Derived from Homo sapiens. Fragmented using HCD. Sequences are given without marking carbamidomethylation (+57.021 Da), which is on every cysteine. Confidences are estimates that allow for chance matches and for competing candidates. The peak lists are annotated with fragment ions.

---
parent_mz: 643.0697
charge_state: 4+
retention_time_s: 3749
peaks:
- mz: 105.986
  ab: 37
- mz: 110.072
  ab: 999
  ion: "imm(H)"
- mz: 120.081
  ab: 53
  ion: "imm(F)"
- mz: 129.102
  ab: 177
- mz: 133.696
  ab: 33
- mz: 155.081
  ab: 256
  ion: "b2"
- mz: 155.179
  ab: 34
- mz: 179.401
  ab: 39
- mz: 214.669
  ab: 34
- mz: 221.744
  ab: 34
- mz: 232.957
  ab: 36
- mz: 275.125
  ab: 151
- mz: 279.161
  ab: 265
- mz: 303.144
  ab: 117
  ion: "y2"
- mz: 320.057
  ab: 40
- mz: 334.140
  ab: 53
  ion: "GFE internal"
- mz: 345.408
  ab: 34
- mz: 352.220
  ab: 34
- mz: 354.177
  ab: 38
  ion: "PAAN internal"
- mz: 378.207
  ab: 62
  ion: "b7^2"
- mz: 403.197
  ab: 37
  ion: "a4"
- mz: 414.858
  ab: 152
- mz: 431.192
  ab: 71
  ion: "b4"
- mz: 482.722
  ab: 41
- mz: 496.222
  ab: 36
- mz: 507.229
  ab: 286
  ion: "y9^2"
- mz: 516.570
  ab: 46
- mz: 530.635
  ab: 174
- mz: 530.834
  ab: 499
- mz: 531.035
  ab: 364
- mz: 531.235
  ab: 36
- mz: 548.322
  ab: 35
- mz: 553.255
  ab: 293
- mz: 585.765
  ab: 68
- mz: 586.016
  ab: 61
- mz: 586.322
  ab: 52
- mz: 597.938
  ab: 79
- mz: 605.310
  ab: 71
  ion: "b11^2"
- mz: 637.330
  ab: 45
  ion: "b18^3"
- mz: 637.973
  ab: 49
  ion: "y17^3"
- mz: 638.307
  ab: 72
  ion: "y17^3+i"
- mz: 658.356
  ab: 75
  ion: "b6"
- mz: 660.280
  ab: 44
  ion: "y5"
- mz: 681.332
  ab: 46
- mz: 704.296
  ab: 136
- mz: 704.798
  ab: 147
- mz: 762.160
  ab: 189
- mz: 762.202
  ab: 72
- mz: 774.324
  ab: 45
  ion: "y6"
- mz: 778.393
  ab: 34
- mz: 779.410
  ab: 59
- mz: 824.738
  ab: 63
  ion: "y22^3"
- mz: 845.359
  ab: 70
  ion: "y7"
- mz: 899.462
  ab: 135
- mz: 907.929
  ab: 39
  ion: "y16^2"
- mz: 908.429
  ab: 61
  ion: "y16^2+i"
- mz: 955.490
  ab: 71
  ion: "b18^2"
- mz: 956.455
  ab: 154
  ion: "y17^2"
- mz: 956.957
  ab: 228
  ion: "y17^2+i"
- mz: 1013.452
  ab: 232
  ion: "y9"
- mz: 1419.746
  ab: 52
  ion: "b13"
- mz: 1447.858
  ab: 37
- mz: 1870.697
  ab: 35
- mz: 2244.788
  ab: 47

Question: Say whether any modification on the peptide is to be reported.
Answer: None.

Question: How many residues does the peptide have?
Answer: The peptide is 23 residues long.

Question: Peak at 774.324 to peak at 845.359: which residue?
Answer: Taking the difference yields 71.035, in agreement with alanine (A), residue mass 71.037.

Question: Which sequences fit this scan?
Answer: PGFEVKPPELDPLHPAANPMEHF (99%)

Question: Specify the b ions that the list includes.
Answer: b2, b4, b6, b7, b11, b13 and b18.

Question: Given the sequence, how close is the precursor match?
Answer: m/z calculated: 643.0691. Resulting error: +1.0 ppm.